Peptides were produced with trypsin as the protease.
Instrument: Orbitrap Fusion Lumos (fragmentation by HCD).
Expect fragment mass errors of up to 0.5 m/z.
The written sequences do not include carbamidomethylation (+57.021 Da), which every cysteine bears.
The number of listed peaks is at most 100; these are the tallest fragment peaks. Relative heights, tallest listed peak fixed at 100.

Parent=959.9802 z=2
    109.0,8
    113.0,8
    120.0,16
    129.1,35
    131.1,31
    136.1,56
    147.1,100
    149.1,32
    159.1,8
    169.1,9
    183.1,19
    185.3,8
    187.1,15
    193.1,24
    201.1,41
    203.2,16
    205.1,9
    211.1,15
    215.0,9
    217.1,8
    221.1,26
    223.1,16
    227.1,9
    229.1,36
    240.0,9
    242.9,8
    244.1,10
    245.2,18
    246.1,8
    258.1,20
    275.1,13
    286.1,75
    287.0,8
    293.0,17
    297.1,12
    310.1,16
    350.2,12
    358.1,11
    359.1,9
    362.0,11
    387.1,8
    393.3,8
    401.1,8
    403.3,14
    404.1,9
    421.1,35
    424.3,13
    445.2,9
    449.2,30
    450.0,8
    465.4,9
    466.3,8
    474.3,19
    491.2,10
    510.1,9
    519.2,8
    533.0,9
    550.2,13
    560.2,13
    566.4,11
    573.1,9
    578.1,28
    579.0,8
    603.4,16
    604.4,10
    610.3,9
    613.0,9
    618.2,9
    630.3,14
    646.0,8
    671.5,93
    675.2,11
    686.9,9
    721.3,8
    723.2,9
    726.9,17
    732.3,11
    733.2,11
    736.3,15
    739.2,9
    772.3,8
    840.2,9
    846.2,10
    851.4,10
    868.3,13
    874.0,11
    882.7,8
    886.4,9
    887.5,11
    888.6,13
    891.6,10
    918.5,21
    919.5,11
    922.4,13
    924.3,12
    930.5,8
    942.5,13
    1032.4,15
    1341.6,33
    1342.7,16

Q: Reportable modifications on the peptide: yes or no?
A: The answer is no.

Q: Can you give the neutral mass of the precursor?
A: The neutral mass is 1917.946 Da, from (m/z − 1.00728) × 2.

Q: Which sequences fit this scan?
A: DLGYEPLVNWEEAKQK
Certainty: very strong

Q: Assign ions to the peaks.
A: 147.1 (y1), 671.5 (y11(2+)), 286.1 (b3), 136.1 (immonium Y), 201.1 (a2), 229.1 (b2), 421.1 (a4), 129.1 (y1-H2O), 1341.6 (y11), 449.2 (b4), 578.1 (b5), 918.5 (y7), 258.1 (a3 or y2-NH3), 474.3 (y4), 603.4 (y5), 1342.7 (y11 isotope), 1032.4 (y8), 211.1 (b2-H2O), 403.3 (y3), 275.1 (y2), 560.2 (b5-H2O), 550.2 (a5), 732.3 (y6), 887.5 (b8), 919.5 (y7 isotope), 675.2 (b6), 566.4 (y9(2+)), 579.0 (b5 isotope), 159.1 (immonium W), 450.0 (b4 isotope)